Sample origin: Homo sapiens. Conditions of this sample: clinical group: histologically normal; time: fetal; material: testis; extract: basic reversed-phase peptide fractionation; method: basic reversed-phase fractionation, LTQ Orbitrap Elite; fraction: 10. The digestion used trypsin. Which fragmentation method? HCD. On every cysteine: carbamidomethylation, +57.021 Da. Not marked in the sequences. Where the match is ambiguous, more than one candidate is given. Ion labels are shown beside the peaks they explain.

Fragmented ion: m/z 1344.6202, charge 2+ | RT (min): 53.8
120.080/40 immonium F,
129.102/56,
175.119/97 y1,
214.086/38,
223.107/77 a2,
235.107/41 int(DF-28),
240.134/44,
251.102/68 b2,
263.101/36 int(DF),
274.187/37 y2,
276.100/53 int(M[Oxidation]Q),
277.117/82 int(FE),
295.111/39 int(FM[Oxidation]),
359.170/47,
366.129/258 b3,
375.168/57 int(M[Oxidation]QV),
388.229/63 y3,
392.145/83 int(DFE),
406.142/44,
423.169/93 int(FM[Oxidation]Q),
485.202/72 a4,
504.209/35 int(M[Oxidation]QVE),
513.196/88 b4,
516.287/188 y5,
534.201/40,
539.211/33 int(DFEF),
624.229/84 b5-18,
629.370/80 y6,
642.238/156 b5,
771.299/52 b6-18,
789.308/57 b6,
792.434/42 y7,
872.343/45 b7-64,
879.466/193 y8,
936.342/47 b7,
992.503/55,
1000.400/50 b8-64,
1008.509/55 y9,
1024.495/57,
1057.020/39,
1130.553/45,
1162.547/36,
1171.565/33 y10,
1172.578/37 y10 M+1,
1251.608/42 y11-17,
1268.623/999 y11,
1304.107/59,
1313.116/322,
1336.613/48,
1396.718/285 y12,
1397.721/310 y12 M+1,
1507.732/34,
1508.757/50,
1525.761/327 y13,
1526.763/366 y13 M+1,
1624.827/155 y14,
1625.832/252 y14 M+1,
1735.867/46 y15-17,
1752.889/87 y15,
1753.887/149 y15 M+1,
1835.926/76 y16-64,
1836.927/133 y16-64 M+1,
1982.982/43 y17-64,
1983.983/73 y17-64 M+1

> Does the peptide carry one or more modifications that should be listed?
Yes. To report: oxidation on M7.

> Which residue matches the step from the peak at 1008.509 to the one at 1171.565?
The peaks are 163.056 apart, matching tyrosine (Y) with residue mass 163.063.

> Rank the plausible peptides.
- SYDFEFM[Oxidation]QVEKPYESYIGANVR (prob. 99%)

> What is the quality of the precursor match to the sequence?
Computed m/z 1344.6180, giving +1.7 ppm error.

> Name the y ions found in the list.
y1, y2, y3, y5, y6, y7, y8, y9, y10, y11, y12, y13, y14 and y15.

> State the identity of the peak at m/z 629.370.
Peak at m/z 629.370, assigned y6: the last 6 residues (IGANVR), charge 1+.

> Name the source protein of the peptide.
Vacuolar protein sorting-associated protein 26A (VPS26A, O75436), residues 106 to 127.